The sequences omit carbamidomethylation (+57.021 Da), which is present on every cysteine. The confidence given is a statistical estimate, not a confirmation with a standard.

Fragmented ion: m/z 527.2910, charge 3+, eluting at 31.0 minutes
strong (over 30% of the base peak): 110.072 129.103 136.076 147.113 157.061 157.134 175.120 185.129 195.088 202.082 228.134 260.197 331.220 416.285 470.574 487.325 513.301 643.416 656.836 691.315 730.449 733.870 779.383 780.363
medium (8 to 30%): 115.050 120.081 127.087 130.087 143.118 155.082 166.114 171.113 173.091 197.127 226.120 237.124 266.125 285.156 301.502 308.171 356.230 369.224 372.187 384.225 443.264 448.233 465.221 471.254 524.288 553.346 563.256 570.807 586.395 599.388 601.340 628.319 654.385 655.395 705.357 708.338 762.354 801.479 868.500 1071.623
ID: SNIGHAQAASGVAGVIK
Estimated probability: 0.99
Lower-ranked matches: -
Modifications: none; Error: +2.1 ppm; Intensity explained: 46%; Bond coverage: 12 of 16; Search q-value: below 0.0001; Measured neutral mass: 1578.851 Da; Residues whose order the peaks leave open: S1-N2, I3-G4, A6-Q7, G14-V15
Peak assignments:
147.113 → y1
260.197 → y2
416.285 → y4
487.325 → y5
586.395 → y6
643.416 → y7
730.449 → y8
801.479 → y9
1071.623 → y12
202.082 → b2
372.187 → b4
708.338 → b7
779.383 → b8
129.103 → y1-H2O
130.087 → y1-NH3
563.256 → b6-NH3
691.315 → b7-NH3
762.354 → b8-NH3
228.134 → GVA internal
266.125 → GHA internal
285.156 → NIG internal
308.171 → IGH internal
110.072 → imm. H

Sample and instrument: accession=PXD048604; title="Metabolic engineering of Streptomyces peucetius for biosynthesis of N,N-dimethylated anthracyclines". Taxon: Streptomyces peucetius subsp. caesius. The proteins were cleaved with trypsin. The instrument was Q Exactive HF, and the fragmentation method was HCD.